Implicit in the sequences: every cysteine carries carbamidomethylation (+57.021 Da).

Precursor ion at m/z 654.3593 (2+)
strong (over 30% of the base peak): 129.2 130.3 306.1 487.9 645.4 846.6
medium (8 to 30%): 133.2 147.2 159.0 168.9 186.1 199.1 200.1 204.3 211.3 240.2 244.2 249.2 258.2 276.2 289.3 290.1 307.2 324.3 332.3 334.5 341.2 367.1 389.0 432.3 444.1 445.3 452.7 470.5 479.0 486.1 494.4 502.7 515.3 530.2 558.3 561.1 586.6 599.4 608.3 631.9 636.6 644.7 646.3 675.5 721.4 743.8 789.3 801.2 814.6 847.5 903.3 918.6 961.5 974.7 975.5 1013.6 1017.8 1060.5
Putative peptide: WFKGNTELKGK
Chance of being right: 99%
Other possibilities: none
Mods: none; Error: +0.5 ppm; Intensity explained: 37%; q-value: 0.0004; Protein: Cell adhesion molecule 1 (CADM1, Q9BY67); Protein positions: 179-189; Species: Homo sapiens; Neutral mass: 1306.704 Da
Annotated peaks:
y1: 147.2
y2: 204.3
y3: 332.3
y6: 675.5
y8: 846.6
y9: 974.7
y9²⁺: 487.9
y1-H2O: 129.2
a2: 306.1
b3-NH3 or y4: 445.3
prec-H2O²⁺: 645.4
y8 iso1: 847.5

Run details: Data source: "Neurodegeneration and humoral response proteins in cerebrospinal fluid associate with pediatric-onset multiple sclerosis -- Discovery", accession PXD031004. The sample analysed here came from Homo sapiens. The sample: material: cerebrospinal fluid; time: first demyelinating attack. The sample was digested using trypsin. The mass spectrometer was Orbitrap Fusion. The fragment scans are low resolution (about ±0.5 m/z).